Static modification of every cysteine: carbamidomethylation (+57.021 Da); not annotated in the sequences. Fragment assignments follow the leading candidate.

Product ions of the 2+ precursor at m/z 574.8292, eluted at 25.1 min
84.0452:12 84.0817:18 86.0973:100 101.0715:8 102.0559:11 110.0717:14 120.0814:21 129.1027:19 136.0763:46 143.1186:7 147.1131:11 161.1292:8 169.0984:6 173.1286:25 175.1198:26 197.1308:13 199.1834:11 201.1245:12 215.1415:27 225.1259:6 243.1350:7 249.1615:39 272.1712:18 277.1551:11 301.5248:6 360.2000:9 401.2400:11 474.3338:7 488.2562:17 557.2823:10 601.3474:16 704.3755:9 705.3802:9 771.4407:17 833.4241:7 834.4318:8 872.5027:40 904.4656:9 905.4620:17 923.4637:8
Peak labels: 175.1198 [y1+ +R], 360.2000 [y3+ +GQ], 488.2562 [y4+ +Q], 601.3474 [y5+ +I], 771.4407 [y7+ +GL], 872.5027 [y8+ +T], 277.1551 [b2+ +LY], 249.1615 [a2+], 84.0452 [imm(Q-NH3)], 86.0973 [imm(L/I)], 101.0715 [imm(Q)], 136.0763 [imm(Y)]
Candidate sequences:
- LYTGLIQGQR, probability 0.99
Modifications: none
Molecular formula: C51H85N15O15
Theoretical neutral mass: 1147.6350 Da
From protein: Methylmalonic aciduria type A protein, mitochondrial (MMAA, Q8IVH4)
Protein positions: 89-98
Species: Homo sapiens
Observed mass: 1147.644 Da

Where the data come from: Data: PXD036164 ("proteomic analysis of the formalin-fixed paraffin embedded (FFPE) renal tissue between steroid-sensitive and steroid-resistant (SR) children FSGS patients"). The sample was prepared from Homo sapiens. The sample: material: kidney biopsy, formalin-fixed paraffin-embedded; clinical group: focal segmental glomerulosclerosis (children). Protease used: trypsin. Run on Q Exactive HF, fragmented with HCD.